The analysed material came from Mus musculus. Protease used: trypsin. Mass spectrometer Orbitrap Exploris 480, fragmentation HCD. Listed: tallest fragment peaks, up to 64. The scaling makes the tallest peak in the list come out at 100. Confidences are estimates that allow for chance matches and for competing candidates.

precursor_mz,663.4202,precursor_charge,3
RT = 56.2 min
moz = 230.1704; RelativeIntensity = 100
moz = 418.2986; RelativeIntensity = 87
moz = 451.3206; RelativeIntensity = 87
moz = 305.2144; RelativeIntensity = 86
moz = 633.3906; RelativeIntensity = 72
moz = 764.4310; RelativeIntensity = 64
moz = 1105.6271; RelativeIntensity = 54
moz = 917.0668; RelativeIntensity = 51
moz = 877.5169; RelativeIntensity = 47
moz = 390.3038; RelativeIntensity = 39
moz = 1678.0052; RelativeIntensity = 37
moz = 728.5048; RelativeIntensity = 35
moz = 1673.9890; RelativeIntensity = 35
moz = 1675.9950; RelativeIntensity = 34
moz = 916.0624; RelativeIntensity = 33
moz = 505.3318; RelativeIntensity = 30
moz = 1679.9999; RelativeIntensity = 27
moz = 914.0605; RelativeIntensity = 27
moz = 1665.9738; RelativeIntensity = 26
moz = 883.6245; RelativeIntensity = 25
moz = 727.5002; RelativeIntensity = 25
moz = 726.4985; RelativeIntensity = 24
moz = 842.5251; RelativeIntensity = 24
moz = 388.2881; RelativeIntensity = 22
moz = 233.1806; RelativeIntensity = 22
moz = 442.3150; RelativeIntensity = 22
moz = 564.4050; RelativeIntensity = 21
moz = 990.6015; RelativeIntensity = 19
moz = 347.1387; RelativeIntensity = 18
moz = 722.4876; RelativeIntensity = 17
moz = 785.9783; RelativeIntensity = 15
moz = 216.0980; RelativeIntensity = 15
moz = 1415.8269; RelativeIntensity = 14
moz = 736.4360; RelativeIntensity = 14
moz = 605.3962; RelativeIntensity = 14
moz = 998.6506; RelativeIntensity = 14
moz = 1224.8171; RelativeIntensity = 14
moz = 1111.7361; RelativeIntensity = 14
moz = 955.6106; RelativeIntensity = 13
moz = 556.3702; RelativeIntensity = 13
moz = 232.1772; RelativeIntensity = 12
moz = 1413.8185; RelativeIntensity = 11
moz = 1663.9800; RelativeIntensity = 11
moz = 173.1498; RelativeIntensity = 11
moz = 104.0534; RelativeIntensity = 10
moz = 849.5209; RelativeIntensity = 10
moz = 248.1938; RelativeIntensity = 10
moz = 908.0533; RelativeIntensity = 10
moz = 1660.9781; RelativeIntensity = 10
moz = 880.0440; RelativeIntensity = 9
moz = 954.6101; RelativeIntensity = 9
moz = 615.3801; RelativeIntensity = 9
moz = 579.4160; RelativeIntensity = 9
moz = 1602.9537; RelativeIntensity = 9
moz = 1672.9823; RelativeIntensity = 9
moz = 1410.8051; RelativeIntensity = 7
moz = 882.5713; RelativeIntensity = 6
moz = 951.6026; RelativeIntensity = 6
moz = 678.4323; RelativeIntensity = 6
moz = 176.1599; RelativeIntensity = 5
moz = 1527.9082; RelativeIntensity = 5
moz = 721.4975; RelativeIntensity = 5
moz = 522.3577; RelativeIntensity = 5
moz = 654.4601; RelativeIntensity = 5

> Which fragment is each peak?
104.0534: imm(M)
216.0980: internal SQ
305.2144: whole tag
347.1387: internal SQM
390.3038: a1
418.2986: b1
442.3150: y2^2+
451.3206: y1
505.3318: b2
556.3702: y4^2+
605.3962: a3
615.3801: b3-H2O
633.3906: b3
678.4323: y6^2+
736.4360: a4
764.4310: b4
785.9783: y8^2+
849.5209: a5
877.5169: b5
883.6245: y2
990.6015: b6
998.6506: y3
1105.6271: b7
1111.7361: y4
1224.8171: y5

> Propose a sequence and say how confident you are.
[TMTpro]-LSQMILDK[TMTpro]K[TMTpro]
Confidence: secure, 99%

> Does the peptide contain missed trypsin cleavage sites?
1 left uncut: after K8.